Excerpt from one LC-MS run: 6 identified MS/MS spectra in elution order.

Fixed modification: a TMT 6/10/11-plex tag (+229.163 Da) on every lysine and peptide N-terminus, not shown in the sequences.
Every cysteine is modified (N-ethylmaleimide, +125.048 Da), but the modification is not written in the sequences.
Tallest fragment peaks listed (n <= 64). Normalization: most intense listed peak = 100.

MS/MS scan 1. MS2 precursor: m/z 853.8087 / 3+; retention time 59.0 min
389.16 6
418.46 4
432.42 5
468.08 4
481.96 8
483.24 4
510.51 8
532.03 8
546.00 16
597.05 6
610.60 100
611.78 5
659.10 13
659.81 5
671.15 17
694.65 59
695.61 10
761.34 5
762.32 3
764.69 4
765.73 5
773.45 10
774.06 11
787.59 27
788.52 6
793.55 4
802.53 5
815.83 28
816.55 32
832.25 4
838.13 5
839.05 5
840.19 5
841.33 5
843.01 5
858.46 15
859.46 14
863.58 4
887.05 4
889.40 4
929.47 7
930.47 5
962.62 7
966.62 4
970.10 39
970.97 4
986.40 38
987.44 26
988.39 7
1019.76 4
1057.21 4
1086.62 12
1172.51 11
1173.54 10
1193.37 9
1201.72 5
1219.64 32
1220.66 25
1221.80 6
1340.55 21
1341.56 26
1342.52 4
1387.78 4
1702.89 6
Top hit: KYLVGAEPAWGAPGTVDVDR
ID confidence: 99%
Protein: Mitochondrial-processing peptidase subunit alpha (Pmpca, Q9DC61)
Taxon: Mus musculus
Peak assignments:
389.16 6 y3
418.46 4 unassigned
432.42 5 b3++
468.08 4 unassigned
481.96 8 b4++
483.24 4 unassigned
510.51 8 b5++
532.03 8 unassigned
546.00 16 b6++
597.05 6 unassigned
610.60 100 b7++
611.78 5 unassigned
659.10 13 b8++
659.81 5 unassigned
671.15 17 y13++
694.65 59 b9++
695.61 10 unassigned
761.34 5 y7
762.32 3 unassigned
764.69 4 unassigned
765.73 5 unassigned
773.45 10 unassigned
774.06 11 unassigned
787.59 27 b10++
788.52 6 unassigned
793.55 4 unassigned
802.53 5 unassigned
815.83 28 b11++
816.55 32 unassigned
832.25 4 unassigned
838.13 5 unassigned
839.05 5 unassigned
840.19 5 unassigned
841.33 5 y8-NH3
843.01 5 unassigned
858.46 15 y8
859.46 14 unassigned
863.58 4 b3
887.05 4 unassigned
889.40 4 unassigned
929.47 7 y9
930.47 5 y9 isotope
962.62 7 b4
966.62 4 unassigned
970.10 39 b15-H2O++
970.97 4 unassigned
986.40 38 y10
987.44 26 y10 isotope
988.39 7 unassigned
1019.76 4 unassigned
1057.21 4 unassigned
1086.62 12 unassigned
1172.51 11 y11
1173.54 10 y11 isotope
1193.37 9 b19++
1201.72 5 b7-H2O
1219.64 32 b7
1220.66 25 b7 isotope
1221.80 6 unassigned
1340.55 21 y13
1341.56 26 unassigned
1342.52 4 unassigned
1387.78 4 b9
1702.89 6 unassigned

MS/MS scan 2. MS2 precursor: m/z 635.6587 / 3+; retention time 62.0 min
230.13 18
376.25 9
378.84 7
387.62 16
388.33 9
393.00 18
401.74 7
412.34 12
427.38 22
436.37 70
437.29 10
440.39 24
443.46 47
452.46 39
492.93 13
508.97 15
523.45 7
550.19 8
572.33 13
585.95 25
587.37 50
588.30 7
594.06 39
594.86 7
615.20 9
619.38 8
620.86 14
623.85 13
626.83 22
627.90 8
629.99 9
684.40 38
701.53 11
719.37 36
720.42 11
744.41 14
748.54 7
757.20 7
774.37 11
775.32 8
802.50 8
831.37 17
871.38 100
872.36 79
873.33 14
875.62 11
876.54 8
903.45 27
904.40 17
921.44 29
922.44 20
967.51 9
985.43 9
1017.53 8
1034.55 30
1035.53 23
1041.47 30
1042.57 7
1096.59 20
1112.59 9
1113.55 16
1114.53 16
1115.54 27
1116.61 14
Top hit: FLNDTTLPHSCFR
ID confidence: 90%
Protein: Unconventional myosin-Ib (Myo1b, P46735)
Taxon: Mus musculus
Peak assignments:
230.13 18 unassigned
376.25 9 unassigned
378.84 7 unassigned
387.62 16 y5++
388.33 9 unassigned
393.00 18 unassigned
401.74 7 unassigned
412.34 12 unassigned
427.38 22 unassigned
436.37 70 y6++
437.29 10 unassigned
440.39 24 unassigned
443.46 47 unassigned
452.46 39 b6-H2O++
492.93 13 y7++
508.97 15 b7-H2O++
523.45 7 unassigned
550.19 8 y3
572.33 13 unassigned
585.95 25 unassigned
587.37 50 b3-NH3
588.30 7 b3-NH3 isotope
594.06 39 y9++
594.86 7 unassigned
615.20 9 unassigned
619.38 8 unassigned
620.86 14 unassigned
623.85 13 unassigned
626.83 22 unassigned
627.90 8 unassigned
629.99 9 prec-H2O+++
684.40 38 unassigned
701.53 11 unassigned
719.37 36 b4
720.42 11 b4 isotope
744.41 14 unassigned
748.54 7 unassigned
757.20 7 y5-NH3
774.37 11 y5
775.32 8 unassigned
802.50 8 b5-H2O
831.37 17 unassigned
871.38 100 y6
872.36 79 unassigned
873.33 14 unassigned
875.62 11 unassigned
876.54 8 unassigned
903.45 27 b6-H2O
904.40 17 b6-H2O isotope
921.44 29 b6
922.44 20 b6 isotope
967.51 9 unassigned
985.43 9 unassigned
1017.53 8 unassigned
1034.55 30 b7
1035.53 23 b7 isotope
1041.47 30 unassigned
1042.57 7 unassigned
1096.59 20 unassigned
1112.59 9 unassigned
1113.55 16 b8-H2O
1114.53 16 unassigned
1115.54 27 unassigned
1116.61 14 unassigned

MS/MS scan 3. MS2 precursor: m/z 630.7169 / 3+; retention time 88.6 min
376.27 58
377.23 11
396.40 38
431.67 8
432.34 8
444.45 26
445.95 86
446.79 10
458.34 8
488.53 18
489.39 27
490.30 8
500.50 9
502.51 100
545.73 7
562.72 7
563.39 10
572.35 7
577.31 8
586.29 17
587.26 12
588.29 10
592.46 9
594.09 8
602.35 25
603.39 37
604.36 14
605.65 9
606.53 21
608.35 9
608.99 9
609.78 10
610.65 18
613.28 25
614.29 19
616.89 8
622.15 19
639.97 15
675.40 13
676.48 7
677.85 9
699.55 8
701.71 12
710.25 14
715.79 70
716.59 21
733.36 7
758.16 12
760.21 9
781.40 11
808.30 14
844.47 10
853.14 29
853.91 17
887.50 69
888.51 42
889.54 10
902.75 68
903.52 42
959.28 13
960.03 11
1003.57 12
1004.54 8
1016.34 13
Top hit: VIPHDVLPDWLK
ID confidence: 98%
Protein: Adiponectin receptor protein 2 (Adipor2, Q8BQS5)
Taxon: Mus musculus
Peak assignments:
376.27 58 y1
377.23 11 y1 isotope
396.40 38 b5++
431.67 8 unassigned
432.34 8 unassigned
444.45 26 y5++
445.95 86 b6++
446.79 10 unassigned
458.34 8 unassigned
488.53 18 unassigned
489.39 27 y2
490.30 8 y2 isotope
500.50 9 unassigned
502.51 100 b7++
545.73 7 unassigned
562.72 7 unassigned
563.39 10 unassigned
572.35 7 unassigned
577.31 8 unassigned
586.29 17 unassigned
587.26 12 unassigned
588.29 10 unassigned
592.46 9 unassigned
594.09 8 unassigned
602.35 25 unassigned
603.39 37 unassigned
604.36 14 unassigned
605.65 9 unassigned
606.53 21 unassigned
608.35 9 b9++ or y8++
608.99 9 unassigned
609.78 10 unassigned
610.65 18 unassigned
613.28 25 unassigned
614.29 19 unassigned
616.89 8 unassigned
622.15 19 unassigned
639.97 15 unassigned
675.40 13 y3
676.48 7 unassigned
677.85 9 unassigned
699.55 8 unassigned
701.71 12 b10++
710.25 14 unassigned
715.79 70 unassigned
716.59 21 unassigned
733.36 7 unassigned
758.16 12 b11++
760.21 9 unassigned
781.40 11 y11++
808.30 14 unassigned
844.47 10 unassigned
853.14 29 unassigned
853.91 17 unassigned
887.50 69 y5
888.51 42 y5 isotope
889.54 10 unassigned
902.75 68 unassigned
903.52 42 unassigned
959.28 13 unassigned
960.03 11 unassigned
1003.57 12 b7
1004.54 8 b7 isotope
1016.34 13 unassigned

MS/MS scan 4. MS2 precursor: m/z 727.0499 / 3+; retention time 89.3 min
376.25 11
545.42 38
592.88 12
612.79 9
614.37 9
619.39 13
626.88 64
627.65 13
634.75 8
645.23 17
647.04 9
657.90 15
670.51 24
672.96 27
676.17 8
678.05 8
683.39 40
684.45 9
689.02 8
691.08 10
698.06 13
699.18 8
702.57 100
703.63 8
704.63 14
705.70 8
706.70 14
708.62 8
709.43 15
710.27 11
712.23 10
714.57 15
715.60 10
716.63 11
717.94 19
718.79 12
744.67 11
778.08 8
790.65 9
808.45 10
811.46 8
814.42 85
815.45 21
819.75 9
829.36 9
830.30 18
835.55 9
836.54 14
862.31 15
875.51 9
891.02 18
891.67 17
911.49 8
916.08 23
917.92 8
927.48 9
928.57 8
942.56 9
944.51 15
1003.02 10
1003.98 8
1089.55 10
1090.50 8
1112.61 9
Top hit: IDENQLM[+15.9949]YLPDSIGGLR
ID confidence: 90%
Protein: Erbin (Erbin, Q80TH2)
Taxon: Mus musculus
Peak assignments:
376.25 11 unassigned
545.42 38 b7++ or y10++
592.88 12 unassigned
612.79 9 unassigned
614.37 9 unassigned
619.39 13 y11++
626.88 64 b8++
627.65 13 unassigned
634.75 8 unassigned
645.23 17 unassigned
647.04 9 unassigned
657.90 15 unassigned
670.51 24 unassigned
672.96 27 unassigned
676.17 8 y12++
678.05 8 unassigned
683.39 40 b9++
684.45 9 unassigned
689.02 8 unassigned
691.08 10 unassigned
698.06 13 unassigned
699.18 8 unassigned
702.57 100 unassigned
703.63 8 unassigned
704.63 14 unassigned
705.70 8 unassigned
706.70 14 unassigned
708.62 8 unassigned
709.43 15 unassigned
710.27 11 unassigned
712.23 10 unassigned
714.57 15 unassigned
715.60 10 unassigned
716.63 11 unassigned
717.94 19 unassigned
718.79 12 unassigned
744.67 11 unassigned
778.08 8 unassigned
790.65 9 unassigned
808.45 10 unassigned
811.46 8 b5-H2O
814.42 85 y8
815.45 21 y8 isotope
819.75 9 unassigned
829.36 9 b5
830.30 18 unassigned
835.55 9 unassigned
836.54 14 unassigned
862.31 15 unassigned
875.51 9 unassigned
891.02 18 unassigned
891.67 17 unassigned
911.49 8 unassigned
916.08 23 unassigned
917.92 8 b14++
927.48 9 y9
928.57 8 unassigned
942.56 9 b6
944.51 15 unassigned
1003.02 10 b16++
1003.98 8 unassigned
1089.55 10 b7
1090.50 8 unassigned
1112.61 9 unassigned

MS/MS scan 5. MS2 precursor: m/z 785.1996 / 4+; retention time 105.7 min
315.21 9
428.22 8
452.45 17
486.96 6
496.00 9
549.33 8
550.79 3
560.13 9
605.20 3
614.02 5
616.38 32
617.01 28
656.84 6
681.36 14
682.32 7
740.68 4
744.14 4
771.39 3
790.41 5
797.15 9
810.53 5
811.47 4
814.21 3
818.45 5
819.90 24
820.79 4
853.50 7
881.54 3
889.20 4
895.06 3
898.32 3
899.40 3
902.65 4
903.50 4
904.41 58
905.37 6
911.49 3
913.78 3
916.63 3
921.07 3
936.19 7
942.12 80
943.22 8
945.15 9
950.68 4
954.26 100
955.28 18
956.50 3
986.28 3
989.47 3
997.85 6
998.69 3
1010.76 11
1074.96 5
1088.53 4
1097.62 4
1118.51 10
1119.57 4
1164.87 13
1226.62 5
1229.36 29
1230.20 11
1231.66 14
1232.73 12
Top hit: ATFLQISQIPQENSAIKEPGVLPAQ
ID confidence: 90%
Protein: 1-acyl-sn-glycerol-3-phosphate acyltransferase beta (Agpat2, Q8K3K7)
Taxon: Mus musculus
Peak assignments:
315.21 9 y3
428.22 8 y4
452.45 17 b6++
486.96 6 unassigned
496.00 9 b7++
549.33 8 b3
550.79 3 unassigned
560.13 9 unassigned
605.20 3 unassigned
614.02 5 unassigned
616.38 32 b9++
617.01 28 unassigned
656.84 6 unassigned
681.36 14 y7
682.32 7 y7 isotope
740.68 4 unassigned
744.14 4 unassigned
771.39 3 unassigned
790.41 5 b5
797.15 9 unassigned
810.53 5 y8
811.47 4 unassigned
814.21 3 unassigned
818.45 5 unassigned
819.90 24 unassigned
820.79 4 unassigned
853.50 7 unassigned
881.54 3 unassigned
889.20 4 unassigned
895.06 3 unassigned
898.32 3 unassigned
899.40 3 unassigned
902.65 4 unassigned
903.50 4 b6
904.41 58 unassigned
905.37 6 unassigned
911.49 3 unassigned
913.78 3 unassigned
916.63 3 unassigned
921.07 3 unassigned
936.19 7 unassigned
942.12 80 unassigned
943.22 8 unassigned
945.15 9 y16-H2O++
950.68 4 unassigned
954.26 100 y16++
955.28 18 unassigned
956.50 3 unassigned
986.28 3 unassigned
989.47 3 unassigned
997.85 6 unassigned
998.69 3 unassigned
1010.76 11 y17++
1074.96 5 unassigned
1088.53 4 unassigned
1097.62 4 unassigned
1118.51 10 b8 or y19++
1119.57 4 unassigned
1164.87 13 b17++
1226.62 5 unassigned
1229.36 29 b18++
1230.20 11 unassigned
1231.66 14 b9
1232.73 12 b9 isotope

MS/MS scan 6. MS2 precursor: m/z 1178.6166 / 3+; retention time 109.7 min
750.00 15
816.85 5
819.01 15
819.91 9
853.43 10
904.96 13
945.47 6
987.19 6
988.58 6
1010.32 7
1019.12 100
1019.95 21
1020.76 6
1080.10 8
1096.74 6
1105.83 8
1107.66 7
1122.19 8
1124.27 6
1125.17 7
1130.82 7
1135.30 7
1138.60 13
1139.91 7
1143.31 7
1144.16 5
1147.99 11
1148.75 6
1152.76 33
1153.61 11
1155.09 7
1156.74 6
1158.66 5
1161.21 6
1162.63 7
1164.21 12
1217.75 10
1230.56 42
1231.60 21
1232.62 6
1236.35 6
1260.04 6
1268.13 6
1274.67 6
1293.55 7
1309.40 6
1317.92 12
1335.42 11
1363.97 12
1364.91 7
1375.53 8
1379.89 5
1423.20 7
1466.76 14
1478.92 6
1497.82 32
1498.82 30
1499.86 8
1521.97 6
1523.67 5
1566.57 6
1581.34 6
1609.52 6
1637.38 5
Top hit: EDELHPELESLDGDLDPGLPSTEDVILK
ID confidence: 90%
Protein: ARF GTPase-activating protein GIT1 (Git1, Q68FF6)
Taxon: Mus musculus
Peak assignments:
750.00 15 unassigned
816.85 5 unassigned
819.01 15 b12++
819.91 9 unassigned
853.43 10 b5
904.96 13 b14++
945.47 6 y6
987.19 6 unassigned
988.58 6 unassigned
1010.32 7 unassigned
1019.12 100 b16++
1019.95 21 unassigned
1020.76 6 unassigned
1080.10 8 unassigned
1096.74 6 unassigned
1105.83 8 unassigned
1107.66 7 unassigned
1122.19 8 unassigned
1124.27 6 unassigned
1125.17 7 unassigned
1130.82 7 unassigned
1135.30 7 unassigned
1138.60 13 unassigned
1139.91 7 unassigned
1143.31 7 unassigned
1144.16 5 unassigned
1147.99 11 unassigned
1148.75 6 unassigned
1152.76 33 b19++
1153.61 11 unassigned
1155.09 7 unassigned
1156.74 6 unassigned
1158.66 5 unassigned
1161.21 6 unassigned
1162.63 7 unassigned
1164.21 12 unassigned
1217.75 10 unassigned
1230.56 42 y9
1231.60 21 y9 isotope
1232.62 6 unassigned
1236.35 6 unassigned
1260.04 6 unassigned
1268.13 6 unassigned
1274.67 6 unassigned
1293.55 7 unassigned
1309.40 6 unassigned
1317.92 12 unassigned
1335.42 11 unassigned
1363.97 12 unassigned
1364.91 7 unassigned
1375.53 8 unassigned
1379.89 5 unassigned
1423.20 7 unassigned
1466.76 14 b25++ or y25++
1478.92 6 unassigned
1497.82 32 y12
1498.82 30 y12 isotope
1499.86 8 unassigned
1521.97 6 unassigned
1523.67 5 unassigned
1566.57 6 unassigned
1581.34 6 unassigned
1609.52 6 unassigned
1637.38 5 unassigned

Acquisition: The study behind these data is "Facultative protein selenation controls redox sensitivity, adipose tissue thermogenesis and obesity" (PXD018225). Taxon: Mus musculus. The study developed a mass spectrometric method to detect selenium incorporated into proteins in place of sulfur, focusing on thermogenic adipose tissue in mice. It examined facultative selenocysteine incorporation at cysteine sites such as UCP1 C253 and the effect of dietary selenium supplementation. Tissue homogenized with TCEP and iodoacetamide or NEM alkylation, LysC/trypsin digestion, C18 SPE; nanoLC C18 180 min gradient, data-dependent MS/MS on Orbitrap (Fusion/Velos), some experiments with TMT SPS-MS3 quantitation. Protease used: trypsin. Mass spectrometer LTQ Orbitrap Velos, fragmentation CID. Fragment tolerance: 0.5 m/z.